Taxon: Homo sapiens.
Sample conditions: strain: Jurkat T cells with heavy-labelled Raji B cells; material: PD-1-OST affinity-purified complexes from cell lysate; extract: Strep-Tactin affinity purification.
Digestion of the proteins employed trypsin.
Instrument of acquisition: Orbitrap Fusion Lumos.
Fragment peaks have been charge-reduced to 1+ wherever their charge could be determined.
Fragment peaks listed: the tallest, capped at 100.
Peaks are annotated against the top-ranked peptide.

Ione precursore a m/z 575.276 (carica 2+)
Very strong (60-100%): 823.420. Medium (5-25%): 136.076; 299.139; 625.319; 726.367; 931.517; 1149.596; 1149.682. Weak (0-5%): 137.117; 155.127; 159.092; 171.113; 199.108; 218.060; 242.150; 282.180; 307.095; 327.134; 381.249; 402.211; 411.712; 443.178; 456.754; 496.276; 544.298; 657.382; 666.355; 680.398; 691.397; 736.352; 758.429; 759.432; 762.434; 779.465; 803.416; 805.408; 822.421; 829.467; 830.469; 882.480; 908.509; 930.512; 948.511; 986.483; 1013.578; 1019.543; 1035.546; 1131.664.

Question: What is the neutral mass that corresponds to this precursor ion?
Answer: First m/z − 1.00728, then × 2: 1148.537 Da.

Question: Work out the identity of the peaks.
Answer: y7 = 823.42 | a2 = 299.14 | Y immonium = 136.08 | y6 = 726.37 | y5 = 625.32 | y3 = 381.25 | y8 = 986.48 | b2 = 327.13 | y7-H2O = 805.41 | y4 = 496.28 | internal PT = 199.11 | y2 = 282.18 | internal PT-CO = 171.11 | internal PTED = 443.18

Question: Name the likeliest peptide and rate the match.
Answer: YYPTEDVPR[Label:13C(6)15N(4)]
Confidence: 99%

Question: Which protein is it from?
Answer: Large ribosomal subunit protein eL6 (RPL6, Q02878), residues 115 to 123.